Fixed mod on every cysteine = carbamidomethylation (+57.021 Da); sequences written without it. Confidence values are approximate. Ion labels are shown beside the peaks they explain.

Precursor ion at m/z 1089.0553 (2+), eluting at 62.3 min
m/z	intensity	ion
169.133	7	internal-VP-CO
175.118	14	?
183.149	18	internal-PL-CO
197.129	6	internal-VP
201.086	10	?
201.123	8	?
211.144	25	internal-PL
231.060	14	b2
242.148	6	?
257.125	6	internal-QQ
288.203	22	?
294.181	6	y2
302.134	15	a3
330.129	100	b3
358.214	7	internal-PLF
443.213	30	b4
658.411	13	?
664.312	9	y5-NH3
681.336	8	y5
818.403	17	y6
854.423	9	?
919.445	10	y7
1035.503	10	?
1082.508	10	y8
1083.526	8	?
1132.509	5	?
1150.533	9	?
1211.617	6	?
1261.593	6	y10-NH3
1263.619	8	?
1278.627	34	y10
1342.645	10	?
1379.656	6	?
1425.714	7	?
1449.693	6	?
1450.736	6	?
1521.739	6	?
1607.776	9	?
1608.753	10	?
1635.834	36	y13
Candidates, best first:
1) DDVIVPLFPVYTHQQMFK, 99%
Chemical formula: C103H153N23O27S | Calculated monoisotopic mass: 2176.1027 Da | Precursor error: -3.1 ppm | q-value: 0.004 | Neutral mass: 2176.096 Da | Order not fixed by the main ion series: P6-F8, P9-V10, Q14-M16, F17-K18

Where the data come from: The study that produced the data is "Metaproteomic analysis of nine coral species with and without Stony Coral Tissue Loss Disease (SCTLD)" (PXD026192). Metaproteomic survey of the coral holobiont in nine reef-building coral species sampled as apparently healthy colonies or colonies with Stony Coral Tissue Loss Disease (SCTLD), to find molecular traits of disease progression shared across species. The runs here cover six species. Sample conditions: organism: Meandrina meandrites; material: coral nubbin (tissue with skeleton). Proteins were cut into peptides with trypsin. Run on Orbitrap Fusion Lumos.